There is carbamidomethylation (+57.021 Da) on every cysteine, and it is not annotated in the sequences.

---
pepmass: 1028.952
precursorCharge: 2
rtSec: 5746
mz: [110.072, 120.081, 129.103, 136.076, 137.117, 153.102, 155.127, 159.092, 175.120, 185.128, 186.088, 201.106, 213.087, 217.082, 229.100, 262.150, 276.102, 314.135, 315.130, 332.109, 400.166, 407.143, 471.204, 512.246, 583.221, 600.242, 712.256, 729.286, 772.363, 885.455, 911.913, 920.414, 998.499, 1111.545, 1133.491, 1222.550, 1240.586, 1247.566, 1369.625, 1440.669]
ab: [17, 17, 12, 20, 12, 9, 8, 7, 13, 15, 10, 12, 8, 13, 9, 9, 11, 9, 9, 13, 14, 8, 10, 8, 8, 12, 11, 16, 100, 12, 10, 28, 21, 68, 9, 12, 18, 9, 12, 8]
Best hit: SEPMGNAEEPEIPYSYSR isolated at M+1
P(correct): 90%
Chemical formula: C88H130N22O33S
Explained intensity: 63%
Source protein: Zinc finger protein Aiolos (IKZF3, Q9UKT9)
Location: 74-91
Organism: Homo sapiens
Observed mass: 2055.889 Da (M+1 peak)
Fragment assignments: 136.076 = immonium Y, 175.120 = y1, 186.088 = int NA, 201.106 = int PM-CO, 217.082 = b2, 229.100 = int PM, 262.150 = y2, 314.135 = b3, 315.130 = int NAE, 400.166 = int PMGN, 471.204 = int PMGNA, 512.246 = y4, 600.242 = int PMGNAE, 772.363 = y6, 885.455 = y7, 920.414 = y16^2+, 1111.545 = y9, 1240.586 = y10, 1369.625 = y11, 1440.669 = y12

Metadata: Source species: Homo sapiens. Experimental condition: material: formalin-fixed paraffin-embedded tumor tissue; clinical group: diffuse large B-cell lymphoma; mixed: patient tumor and super-SILAC cell line standard; extract: tryptic peptides, strong anion exchange fractionation. Digestion protease: trypsin. The fragments were produced by HCD.